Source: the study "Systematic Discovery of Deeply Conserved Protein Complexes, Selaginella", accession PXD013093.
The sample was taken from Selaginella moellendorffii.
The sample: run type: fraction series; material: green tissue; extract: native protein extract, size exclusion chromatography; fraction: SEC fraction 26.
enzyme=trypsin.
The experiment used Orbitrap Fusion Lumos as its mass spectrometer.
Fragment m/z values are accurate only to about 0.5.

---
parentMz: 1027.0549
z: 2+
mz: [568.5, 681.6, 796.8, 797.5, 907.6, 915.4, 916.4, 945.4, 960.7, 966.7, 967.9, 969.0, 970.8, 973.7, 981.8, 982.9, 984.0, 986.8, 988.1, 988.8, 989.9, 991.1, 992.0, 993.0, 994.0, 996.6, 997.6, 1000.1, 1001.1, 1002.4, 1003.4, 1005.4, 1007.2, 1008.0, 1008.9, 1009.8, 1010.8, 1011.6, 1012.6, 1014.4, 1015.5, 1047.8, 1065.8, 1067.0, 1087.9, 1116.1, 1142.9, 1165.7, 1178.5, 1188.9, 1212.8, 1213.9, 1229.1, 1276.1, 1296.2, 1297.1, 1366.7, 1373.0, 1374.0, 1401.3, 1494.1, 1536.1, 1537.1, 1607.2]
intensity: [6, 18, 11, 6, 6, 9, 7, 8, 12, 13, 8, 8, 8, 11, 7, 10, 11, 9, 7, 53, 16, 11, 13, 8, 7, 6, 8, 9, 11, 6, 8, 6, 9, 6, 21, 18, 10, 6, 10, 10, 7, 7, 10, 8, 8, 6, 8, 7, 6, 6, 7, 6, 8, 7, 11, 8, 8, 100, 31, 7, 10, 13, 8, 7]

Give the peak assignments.
ion	m/z
y9	988.8
y10 +V	1087.9
y11 +T	1188.9
y13 +PS	1373.0
y14 +Y	1536.1
y15 +A	1607.2
b6	681.6
b9 +PST	966.7
b10 +V	1065.8
b10-H2O	1047.8
y9-H2O or y18^2+	970.8
y9 13C	989.9
b10 13C	1067.0
y13 13C	1374.0
y14 13C	1537.1

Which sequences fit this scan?
IGYIAYPSTVPGFGEQLLK - 99%